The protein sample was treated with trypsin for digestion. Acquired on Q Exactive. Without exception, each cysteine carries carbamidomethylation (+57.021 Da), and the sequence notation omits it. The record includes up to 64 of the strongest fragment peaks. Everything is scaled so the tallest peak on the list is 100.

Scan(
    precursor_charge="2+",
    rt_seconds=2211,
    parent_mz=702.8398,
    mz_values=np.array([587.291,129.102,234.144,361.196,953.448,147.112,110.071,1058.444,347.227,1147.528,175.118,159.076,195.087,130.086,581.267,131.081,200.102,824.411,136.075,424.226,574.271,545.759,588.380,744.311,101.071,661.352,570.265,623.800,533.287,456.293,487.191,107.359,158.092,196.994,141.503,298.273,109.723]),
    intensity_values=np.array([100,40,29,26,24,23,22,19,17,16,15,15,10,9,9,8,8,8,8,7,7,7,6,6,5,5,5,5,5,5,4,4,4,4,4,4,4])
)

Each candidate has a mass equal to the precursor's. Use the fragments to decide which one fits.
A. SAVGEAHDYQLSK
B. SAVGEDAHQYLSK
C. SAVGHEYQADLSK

C.

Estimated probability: 99%
Fragment matches: {"147.112": "y(1)", "234.144": "y(2)", "347.227": "y(3)", "533.287": "y(5)", "661.352": "y(6)", "824.411": "y(7)", "953.448": "y(8)", "545.759": "y(9)^2+", "1147.528": "y(10)", "574.271": "y(10)^2+", "623.800": "y(11)^2+", "159.076": "b(2)", "581.267": "b(6)", "1058.444": "b(10)", "129.102": "y(1)-H2O", "130.086": "y(1)-NH3", "131.081": "a(2)", "195.087": "int(GH)", "200.102": "int(QA)", "487.191": "int(GHEY)", "101.071": "Imm-Q", "110.071": "Imm-H", "136.075": "Imm-Y"}